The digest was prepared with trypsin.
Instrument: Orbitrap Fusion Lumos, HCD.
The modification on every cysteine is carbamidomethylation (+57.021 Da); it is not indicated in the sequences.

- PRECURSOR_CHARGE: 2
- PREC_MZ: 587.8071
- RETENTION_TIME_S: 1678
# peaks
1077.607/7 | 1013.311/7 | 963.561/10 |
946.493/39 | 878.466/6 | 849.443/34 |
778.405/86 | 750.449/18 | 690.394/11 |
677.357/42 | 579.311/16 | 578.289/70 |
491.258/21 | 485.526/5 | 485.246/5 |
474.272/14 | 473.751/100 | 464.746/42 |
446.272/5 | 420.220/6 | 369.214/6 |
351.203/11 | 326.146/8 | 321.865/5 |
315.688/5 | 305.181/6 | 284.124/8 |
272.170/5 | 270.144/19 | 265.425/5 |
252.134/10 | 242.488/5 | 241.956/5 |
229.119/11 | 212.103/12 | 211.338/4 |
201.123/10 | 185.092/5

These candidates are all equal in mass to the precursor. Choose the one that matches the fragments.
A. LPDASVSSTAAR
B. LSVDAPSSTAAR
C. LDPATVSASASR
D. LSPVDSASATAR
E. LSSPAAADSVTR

Candidate C, LDPATVSASASR.

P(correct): 0.99
Annotation:
201.123  a2
229.119  b2
252.134  internal PAT-H2O
270.144  internal PAT
284.124  internal DPA
369.214  internal PATV
420.220  y4
464.746  y10-H2O^2+
473.751  y10^2+
491.258  y5
578.289  y6
579.311  b6-H2O
677.357  y7
778.405  y8
849.443  y9
946.493  y10